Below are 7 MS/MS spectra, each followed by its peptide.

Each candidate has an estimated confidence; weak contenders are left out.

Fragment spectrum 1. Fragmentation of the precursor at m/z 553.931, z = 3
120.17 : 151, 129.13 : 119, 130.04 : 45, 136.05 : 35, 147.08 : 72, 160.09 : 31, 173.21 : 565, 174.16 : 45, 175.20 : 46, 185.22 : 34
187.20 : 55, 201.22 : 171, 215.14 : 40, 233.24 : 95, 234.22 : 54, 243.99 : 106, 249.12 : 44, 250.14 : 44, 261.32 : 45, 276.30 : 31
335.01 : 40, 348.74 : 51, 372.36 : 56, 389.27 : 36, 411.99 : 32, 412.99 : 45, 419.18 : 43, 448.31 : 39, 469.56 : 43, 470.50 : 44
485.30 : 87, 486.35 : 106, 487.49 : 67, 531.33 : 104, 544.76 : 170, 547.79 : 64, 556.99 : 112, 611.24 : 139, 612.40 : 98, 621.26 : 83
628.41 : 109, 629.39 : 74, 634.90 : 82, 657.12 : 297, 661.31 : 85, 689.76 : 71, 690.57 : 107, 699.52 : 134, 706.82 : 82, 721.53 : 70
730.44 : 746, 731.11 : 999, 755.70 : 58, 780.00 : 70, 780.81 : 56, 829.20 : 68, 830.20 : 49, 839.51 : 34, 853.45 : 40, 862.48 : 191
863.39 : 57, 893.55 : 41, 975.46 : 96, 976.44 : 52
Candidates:
1. TVFAEHISDEC[+125.0477]KR	90%
Neutral mass: 1658.771 Da
Annotation:
120.17 : 151 immonium F, 129.13 : 119 ?, 130.04 : 45 ?, 136.05 : 35 ?, 147.08 : 72 ?, 160.09 : 31 ?, 173.21 : 565 a2, 174.16 : 45 ?, 175.20 : 46 y1, 185.22 : 34 ?
187.20 : 55 ?, 201.22 : 171 b2, 215.14 : 40 ?, 233.24 : 95 ?, 234.22 : 54 ?, 243.99 : 106 ?, 249.12 : 44 ?, 250.14 : 44 ?, 261.32 : 45 ?, 276.30 : 31 ?
335.01 : 40 ?, 348.74 : 51 ?, 372.36 : 56 ?, 389.27 : 36 ?, 411.99 : 32 ?, 412.99 : 45 ?, 419.18 : 43 b4, 448.31 : 39 ?, 469.56 : 43 ?, 470.50 : 44 ?
485.30 : 87 ?, 486.35 : 106 ?, 487.49 : 67 ?, 531.33 : 104 y3, 544.76 : 170 ?, 547.79 : 64 ?, 556.99 : 112 y8^2, 611.24 : 139 ?, 612.40 : 98 ?, 621.26 : 83 y9^2
628.41 : 109 ?, 629.39 : 74 ?, 634.90 : 82 ?, 657.12 : 297 y10^2, 661.31 : 85 ?, 689.76 : 71 ?, 690.57 : 107 ?, 699.52 : 134 ?, 706.82 : 82 ?, 721.53 : 70 ?
730.44 : 746 y11^2, 731.11 : 999 ?, 755.70 : 58 ?, 780.00 : 70 y12^2, 780.81 : 56 ?, 829.20 : 68 ?, 830.20 : 49 ?, 839.51 : 34 ?, 853.45 : 40 ?, 862.48 : 191 y6
863.39 : 57 y6 M+1, 893.55 : 41 ?, 975.46 : 96 y7, 976.44 : 52 y7 M+1

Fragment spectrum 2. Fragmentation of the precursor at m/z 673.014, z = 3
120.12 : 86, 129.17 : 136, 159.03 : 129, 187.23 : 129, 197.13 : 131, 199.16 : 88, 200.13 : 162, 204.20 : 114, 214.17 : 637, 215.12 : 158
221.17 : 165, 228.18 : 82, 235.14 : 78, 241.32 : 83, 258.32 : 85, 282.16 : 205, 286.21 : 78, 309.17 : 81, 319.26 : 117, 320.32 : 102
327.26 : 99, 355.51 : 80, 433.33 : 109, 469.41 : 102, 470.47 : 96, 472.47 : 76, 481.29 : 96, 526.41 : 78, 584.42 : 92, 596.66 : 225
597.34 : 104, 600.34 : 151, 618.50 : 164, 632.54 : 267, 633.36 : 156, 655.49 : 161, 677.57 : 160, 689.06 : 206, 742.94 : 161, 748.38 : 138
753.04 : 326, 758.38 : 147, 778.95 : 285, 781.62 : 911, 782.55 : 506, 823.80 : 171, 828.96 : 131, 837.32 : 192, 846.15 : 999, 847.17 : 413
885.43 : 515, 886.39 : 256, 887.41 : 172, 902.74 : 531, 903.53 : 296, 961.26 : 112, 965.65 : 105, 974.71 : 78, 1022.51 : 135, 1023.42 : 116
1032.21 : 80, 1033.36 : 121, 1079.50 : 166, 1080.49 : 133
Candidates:
1. VNIEGGAIALGHPLGASGC[+125.0477]R	90%
Neutral mass: 2016.020 Da
Annotation:
120.12 : 86 ?, 129.17 : 136 ?, 159.03 : 129 ?, 187.23 : 129 ?, 197.13 : 131 b2-NH3, 199.16 : 88 ?, 200.13 : 162 ?, 204.20 : 114 ?, 214.17 : 637 b2, 215.12 : 158 ?
221.17 : 165 ?, 228.18 : 82 ?, 235.14 : 78 ?, 241.32 : 83 ?, 258.32 : 85 ?, 282.16 : 205 ?, 286.21 : 78 ?, 309.17 : 81 b3-H2O, 319.26 : 117 ?, 320.32 : 102 ?
327.26 : 99 b3, 355.51 : 80 ?, 433.33 : 109 ?, 469.41 : 102 ?, 470.47 : 96 ?, 472.47 : 76 ?, 481.29 : 96 ?, 526.41 : 78 ?, 584.42 : 92 ?, 596.66 : 225 ?
597.34 : 104 ?, 600.34 : 151 y5-H2O, 618.50 : 164 ?, 632.54 : 267 y12^2, 633.36 : 156 ?, 655.49 : 161 ?, 677.57 : 160 ?, 689.06 : 206 y13^2, 742.94 : 161 ?, 748.38 : 138 ?
753.04 : 326 y15^2, 758.38 : 147 ?, 778.95 : 285 ?, 781.62 : 911 y16^2, 782.55 : 506 ?, 823.80 : 171 ?, 828.96 : 131 ?, 837.32 : 192 ?, 846.15 : 999 y17^2, 847.17 : 413 ?
885.43 : 515 y8, 886.39 : 256 y8 M+1, 887.41 : 172 ?, 902.74 : 531 y18^2, 903.53 : 296 ?, 961.26 : 112 ?, 965.65 : 105 ?, 974.71 : 78 ?, 1022.51 : 135 y9, 1023.42 : 116 ?
1032.21 : 80 ?, 1033.36 : 121 ?, 1079.50 : 166 y10, 1080.49 : 133 y10 M+1

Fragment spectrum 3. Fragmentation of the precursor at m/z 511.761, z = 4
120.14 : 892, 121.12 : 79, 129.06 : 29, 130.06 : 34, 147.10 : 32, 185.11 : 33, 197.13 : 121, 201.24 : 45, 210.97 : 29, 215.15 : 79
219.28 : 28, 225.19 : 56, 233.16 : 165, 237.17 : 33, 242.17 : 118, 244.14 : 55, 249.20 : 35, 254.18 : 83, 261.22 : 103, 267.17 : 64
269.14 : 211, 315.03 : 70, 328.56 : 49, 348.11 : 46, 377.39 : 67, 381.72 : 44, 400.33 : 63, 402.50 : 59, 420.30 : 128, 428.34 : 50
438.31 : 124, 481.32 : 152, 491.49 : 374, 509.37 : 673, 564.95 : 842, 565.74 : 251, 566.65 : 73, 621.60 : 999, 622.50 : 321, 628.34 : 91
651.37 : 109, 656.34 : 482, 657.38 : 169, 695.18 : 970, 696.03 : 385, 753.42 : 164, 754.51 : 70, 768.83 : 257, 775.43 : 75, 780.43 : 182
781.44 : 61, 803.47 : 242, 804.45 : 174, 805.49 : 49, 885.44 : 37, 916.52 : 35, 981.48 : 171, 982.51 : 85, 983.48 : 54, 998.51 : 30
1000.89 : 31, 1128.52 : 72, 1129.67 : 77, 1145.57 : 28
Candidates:
1. RPPSAFFLFC[+125.0477]SEHRPK	90%
Neutral mass: 2043.015 Da
Annotation:
120.14 : 892 immonium F, 121.12 : 79 ?, 129.06 : 29 ?, 130.06 : 34 ?, 147.10 : 32 y1, 185.11 : 33 ?, 197.13 : 121 ?, 201.24 : 45 ?, 210.97 : 29 ?, 215.15 : 79 ?
219.28 : 28 ?, 225.19 : 56 ?, 233.16 : 165 ?, 237.17 : 33 b2-NH3, 242.17 : 118 ?, 244.14 : 55 y2, 249.20 : 35 ?, 254.18 : 83 b2, 261.22 : 103 ?, 267.17 : 64 ?
269.14 : 211 y4^2, 315.03 : 70 ?, 328.56 : 49 ?, 348.11 : 46 ?, 377.39 : 67 ?, 381.72 : 44 ?, 400.33 : 63 y3, 402.50 : 59 ?, 420.30 : 128 b4-H2O, 428.34 : 50 ?
438.31 : 124 b4, 481.32 : 152 a5, 491.49 : 374 y7^2, 509.37 : 673 b5, 564.95 : 842 y8^2, 565.74 : 251 ?, 566.65 : 73 ?, 621.60 : 999 y9^2, 622.50 : 321 ?, 628.34 : 91 a6
651.37 : 109 ?, 656.34 : 482 b6, 657.38 : 169 b6 M+1, 695.18 : 970 y10^2, 696.03 : 385 ?, 753.42 : 164 y6, 754.51 : 70 ?, 768.83 : 257 y11^2, 775.43 : 75 a7, 780.43 : 182 ?
781.44 : 61 ?, 803.47 : 242 b7, 804.45 : 174 ?, 805.49 : 49 ?, 885.44 : 37 ?, 916.52 : 35 b8, 981.48 : 171 y7, 982.51 : 85 y7 M+1, 983.48 : 54 ?, 998.51 : 30 ?
1000.89 : 31 ?, 1128.52 : 72 y8, 1129.67 : 77 ?, 1145.57 : 28 ?

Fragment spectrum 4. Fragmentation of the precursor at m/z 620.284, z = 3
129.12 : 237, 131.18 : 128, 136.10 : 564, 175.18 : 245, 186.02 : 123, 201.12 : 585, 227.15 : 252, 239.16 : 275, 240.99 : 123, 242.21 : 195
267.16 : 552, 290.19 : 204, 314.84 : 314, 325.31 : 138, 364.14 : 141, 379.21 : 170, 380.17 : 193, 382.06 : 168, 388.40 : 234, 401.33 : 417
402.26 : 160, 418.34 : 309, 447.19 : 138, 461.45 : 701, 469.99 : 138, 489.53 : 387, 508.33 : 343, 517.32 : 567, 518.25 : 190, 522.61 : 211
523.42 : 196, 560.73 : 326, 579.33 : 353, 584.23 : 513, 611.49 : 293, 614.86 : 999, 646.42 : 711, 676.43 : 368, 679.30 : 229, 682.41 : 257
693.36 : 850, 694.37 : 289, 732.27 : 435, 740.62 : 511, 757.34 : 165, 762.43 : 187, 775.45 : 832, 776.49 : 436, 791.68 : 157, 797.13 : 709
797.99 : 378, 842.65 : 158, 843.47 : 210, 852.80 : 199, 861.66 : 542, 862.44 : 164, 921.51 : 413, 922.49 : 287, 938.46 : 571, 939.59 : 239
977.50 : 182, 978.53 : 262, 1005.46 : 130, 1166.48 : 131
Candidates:
1. HELQANC[+125.0477]YEEVKDR	90%
Neutral mass: 1857.830 Da
Annotation:
129.12 : 237 ?, 131.18 : 128 ?, 136.10 : 564 immonium Y, 175.18 : 245 y1, 186.02 : 123 ?, 201.12 : 585 ?, 227.15 : 252 ?, 239.16 : 275 a2, 240.99 : 123 ?, 242.21 : 195 ?
267.16 : 552 b2, 290.19 : 204 y2, 314.84 : 314 ?, 325.31 : 138 ?, 364.14 : 141 ?, 379.21 : 170 ?, 380.17 : 193 b3, 382.06 : 168 ?, 388.40 : 234 y6^2, 401.33 : 417 ?
402.26 : 160 ?, 418.34 : 309 y3, 447.19 : 138 ?, 461.45 : 701 b7^2, 469.99 : 138 y7^2, 489.53 : 387 ?, 508.33 : 343 b4, 517.32 : 567 y4, 518.25 : 190 y4 M+1, 522.61 : 211 ?
523.42 : 196 ?, 560.73 : 326 ?, 579.33 : 353 b5, 584.23 : 513 y8^2, 611.49 : 293 ?, 614.86 : 999 ?, 646.42 : 711 y5, 676.43 : 368 y10^2, 679.30 : 229 ?, 682.41 : 257 ?
693.36 : 850 b6, 694.37 : 289 b6 M+1, 732.27 : 435 ?, 740.62 : 511 y11^2, 757.34 : 165 y6-H2O, 762.43 : 187 ?, 775.45 : 832 y6, 776.49 : 436 y6 M+1, 791.68 : 157 ?, 797.13 : 709 y12^2
797.99 : 378 ?, 842.65 : 158 ?, 843.47 : 210 ?, 852.80 : 199 ?, 861.66 : 542 y13^2, 862.44 : 164 ?, 921.51 : 413 b7, 922.49 : 287 b7 M+1, 938.46 : 571 y7, 939.59 : 239 y7 M+1
977.50 : 182 ?, 978.53 : 262 ?, 1005.46 : 130 ?, 1166.48 : 131 y8

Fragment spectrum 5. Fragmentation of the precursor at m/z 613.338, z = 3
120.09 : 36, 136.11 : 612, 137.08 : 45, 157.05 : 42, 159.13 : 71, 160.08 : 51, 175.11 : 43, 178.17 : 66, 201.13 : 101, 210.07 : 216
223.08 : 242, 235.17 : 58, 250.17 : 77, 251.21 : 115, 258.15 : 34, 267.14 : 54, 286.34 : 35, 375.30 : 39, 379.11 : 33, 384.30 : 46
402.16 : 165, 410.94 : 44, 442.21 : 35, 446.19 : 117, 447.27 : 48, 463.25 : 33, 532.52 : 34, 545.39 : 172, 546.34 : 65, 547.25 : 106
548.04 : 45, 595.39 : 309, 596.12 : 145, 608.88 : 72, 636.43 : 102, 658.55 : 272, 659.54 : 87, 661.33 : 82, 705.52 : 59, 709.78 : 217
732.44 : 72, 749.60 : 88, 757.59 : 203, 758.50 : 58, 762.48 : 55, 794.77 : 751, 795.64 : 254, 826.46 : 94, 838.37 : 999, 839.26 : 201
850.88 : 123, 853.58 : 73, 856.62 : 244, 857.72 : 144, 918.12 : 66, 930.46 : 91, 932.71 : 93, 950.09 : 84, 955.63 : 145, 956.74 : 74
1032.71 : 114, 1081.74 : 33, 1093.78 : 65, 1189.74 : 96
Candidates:
1. YSGLC[+125.0477]PHVVVLVATVR	90%
Neutral mass: 1836.992 Da
Annotation:
120.09 : 36 ?, 136.11 : 612 immonium Y, 137.08 : 45 ?, 157.05 : 42 ?, 159.13 : 71 ?, 160.08 : 51 ?, 175.11 : 43 y1, 178.17 : 66 ?, 201.13 : 101 ?, 210.07 : 216 ?
223.08 : 242 a2, 235.17 : 58 ?, 250.17 : 77 ?, 251.21 : 115 b2, 258.15 : 34 ?, 267.14 : 54 ?, 286.34 : 35 ?, 375.30 : 39 y3, 379.11 : 33 ?, 384.30 : 46 ?
402.16 : 165 ?, 410.94 : 44 ?, 442.21 : 35 b7^2, 446.19 : 117 y4, 447.27 : 48 y4 M+1, 463.25 : 33 ?, 532.52 : 34 ?, 545.39 : 172 y5, 546.34 : 65 y5 M+1, 547.25 : 106 y10^2
548.04 : 45 ?, 595.39 : 309 y11^2, 596.12 : 145 ?, 608.88 : 72 ?, 636.43 : 102 ?, 658.55 : 272 y6, 659.54 : 87 y6 M+1, 661.33 : 82 ?, 705.52 : 59 ?, 709.78 : 217 y12^2
732.44 : 72 b13^2, 749.60 : 88 ?, 757.59 : 203 y7, 758.50 : 58 y7 M+1, 762.48 : 55 ?, 794.77 : 751 y14^2, 795.64 : 254 ?, 826.46 : 94 ?, 838.37 : 999 y15^2, 839.26 : 201 ?
850.88 : 123 ?, 853.58 : 73 ?, 856.62 : 244 y8, 857.72 : 144 y8 M+1, 918.12 : 66 ?, 930.46 : 91 ?, 932.71 : 93 ?, 950.09 : 84 ?, 955.63 : 145 y9, 956.74 : 74 y9 M+1
1032.71 : 114 ?, 1081.74 : 33 ?, 1093.78 : 65 ?, 1189.74 : 96 y11

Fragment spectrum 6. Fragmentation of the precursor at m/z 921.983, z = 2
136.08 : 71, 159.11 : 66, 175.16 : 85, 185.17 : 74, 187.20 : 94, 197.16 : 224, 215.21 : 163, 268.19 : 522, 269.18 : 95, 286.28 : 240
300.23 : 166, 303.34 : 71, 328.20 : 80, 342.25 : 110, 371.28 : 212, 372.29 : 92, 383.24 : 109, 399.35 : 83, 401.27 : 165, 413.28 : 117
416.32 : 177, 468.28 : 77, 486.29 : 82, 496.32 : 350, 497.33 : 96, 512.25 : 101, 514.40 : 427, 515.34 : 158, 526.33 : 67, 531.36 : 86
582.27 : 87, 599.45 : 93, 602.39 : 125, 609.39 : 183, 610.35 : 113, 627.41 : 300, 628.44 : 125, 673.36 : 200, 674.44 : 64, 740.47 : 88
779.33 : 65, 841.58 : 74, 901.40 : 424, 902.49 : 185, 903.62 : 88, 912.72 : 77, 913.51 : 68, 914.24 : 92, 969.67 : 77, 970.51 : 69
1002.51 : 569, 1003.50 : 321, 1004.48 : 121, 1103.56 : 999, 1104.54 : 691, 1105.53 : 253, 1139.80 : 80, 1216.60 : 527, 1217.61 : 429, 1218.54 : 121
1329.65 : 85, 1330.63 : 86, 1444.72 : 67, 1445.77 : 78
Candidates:
1. LTAIDILTTC[+125.0477]AADIQR	90%
Neutral mass: 1841.951 Da
Annotation:
136.08 : 71 ?, 159.11 : 66 ?, 175.16 : 85 y1, 185.17 : 74 ?, 187.20 : 94 a2, 197.16 : 224 b2-H2O, 215.21 : 163 b2, 268.19 : 522 b3-H2O, 269.18 : 95 ?, 286.28 : 240 b3
300.23 : 166 ?, 303.34 : 71 y2, 328.20 : 80 ?, 342.25 : 110 ?, 371.28 : 212 a4, 372.29 : 92 ?, 383.24 : 109 ?, 399.35 : 83 b4, 401.27 : 165 ?, 413.28 : 117 ?
416.32 : 177 y3, 468.28 : 77 ?, 486.29 : 82 a5, 496.32 : 350 b5-H2O, 497.33 : 96 b5-H2O M+1, 512.25 : 101 ?, 514.40 : 427 b5, 515.34 : 158 b5 M+1, 526.33 : 67 ?, 531.36 : 86 y4
582.27 : 87 ?, 599.45 : 93 a6, 602.39 : 125 y5, 609.39 : 183 b6-H2O, 610.35 : 113 ?, 627.41 : 300 b6, 628.44 : 125 b6 M+1, 673.36 : 200 y6, 674.44 : 64 y6 M+1, 740.47 : 88 b7
779.33 : 65 y13^2, 841.58 : 74 b8, 901.40 : 424 y7, 902.49 : 185 y7 M+1, 903.62 : 88 ?, 912.72 : 77 ?, 913.51 : 68 ?, 914.24 : 92 ?, 969.67 : 77 ?, 970.51 : 69 ?
1002.51 : 569 y8, 1003.50 : 321 y8 M+1, 1004.48 : 121 ?, 1103.56 : 999 y9, 1104.54 : 691 y9 M+1, 1105.53 : 253 ?, 1139.80 : 80 ?, 1216.60 : 527 y10, 1217.61 : 429 y10 M+1, 1218.54 : 121 ?
1329.65 : 85 y11, 1330.63 : 86 y11 M+1, 1444.72 : 67 y12, 1445.77 : 78 ?

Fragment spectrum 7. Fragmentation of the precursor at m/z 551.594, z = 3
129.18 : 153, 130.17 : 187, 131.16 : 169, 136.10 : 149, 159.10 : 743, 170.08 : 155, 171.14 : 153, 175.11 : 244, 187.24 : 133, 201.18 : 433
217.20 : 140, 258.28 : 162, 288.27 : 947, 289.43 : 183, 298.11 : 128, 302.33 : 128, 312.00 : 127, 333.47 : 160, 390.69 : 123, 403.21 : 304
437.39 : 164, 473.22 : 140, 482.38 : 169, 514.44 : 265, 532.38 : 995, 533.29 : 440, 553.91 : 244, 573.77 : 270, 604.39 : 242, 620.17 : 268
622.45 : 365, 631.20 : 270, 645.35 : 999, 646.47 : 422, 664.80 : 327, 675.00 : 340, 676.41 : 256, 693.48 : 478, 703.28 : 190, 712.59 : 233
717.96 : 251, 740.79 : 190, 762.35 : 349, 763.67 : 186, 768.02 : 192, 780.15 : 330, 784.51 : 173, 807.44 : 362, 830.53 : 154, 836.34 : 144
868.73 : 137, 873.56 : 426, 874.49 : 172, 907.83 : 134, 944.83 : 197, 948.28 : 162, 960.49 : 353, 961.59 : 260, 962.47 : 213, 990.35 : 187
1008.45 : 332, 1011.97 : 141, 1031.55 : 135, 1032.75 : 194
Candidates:
1. EQHGVAASC[+125.0477]LEDLR	90%
Neutral mass: 1651.760 Da
Annotation:
129.18 : 153 ?, 130.17 : 187 ?, 131.16 : 169 ?, 136.10 : 149 ?, 159.10 : 743 ?, 170.08 : 155 ?, 171.14 : 153 ?, 175.11 : 244 y1, 187.24 : 133 ?, 201.18 : 433 ?
217.20 : 140 ?, 258.28 : 162 b2, 288.27 : 947 y2, 289.43 : 183 ?, 298.11 : 128 ?, 302.33 : 128 ?, 312.00 : 127 b6^2, 333.47 : 160 ?, 390.69 : 123 b8^2, 403.21 : 304 y3
437.39 : 164 y6^2, 473.22 : 140 ?, 482.38 : 169 ?, 514.44 : 265 ?, 532.38 : 995 y4, 533.29 : 440 y4 M+1, 553.91 : 244 ?, 573.77 : 270 ?, 604.39 : 242 b6-H2O, 620.17 : 268 ?
622.45 : 365 b6, 631.20 : 270 ?, 645.35 : 999 y5, 646.47 : 422 y5 M+1, 664.80 : 327 ?, 675.00 : 340 ?, 676.41 : 256 ?, 693.48 : 478 b7, 703.28 : 190 ?, 712.59 : 233 ?
717.96 : 251 ?, 740.79 : 190 ?, 762.35 : 349 y13^2, 763.67 : 186 ?, 768.02 : 192 ?, 780.15 : 330 ?, 784.51 : 173 ?, 807.44 : 362 ?, 830.53 : 154 ?, 836.34 : 144 ?
868.73 : 137 ?, 873.56 : 426 y6, 874.49 : 172 y6 M+1, 907.83 : 134 ?, 944.83 : 197 ?, 948.28 : 162 ?, 960.49 : 353 y7, 961.59 : 260 y7 M+1, 962.47 : 213 ?, 990.35 : 187 ?
1008.45 : 332 b9, 1011.97 : 141 ?, 1031.55 : 135 y8, 1032.75 : 194 ?

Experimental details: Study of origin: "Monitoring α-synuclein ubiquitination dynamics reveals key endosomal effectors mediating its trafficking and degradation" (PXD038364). The biological source of the sample is Homo sapiens. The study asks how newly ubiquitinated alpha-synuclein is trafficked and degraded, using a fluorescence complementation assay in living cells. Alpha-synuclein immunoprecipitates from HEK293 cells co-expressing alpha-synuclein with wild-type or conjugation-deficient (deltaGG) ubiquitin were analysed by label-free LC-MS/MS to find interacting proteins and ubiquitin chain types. Proteolytic enzyme: trypsin. Fragments were measured at unit resolution, so match them within 0.5 m/z.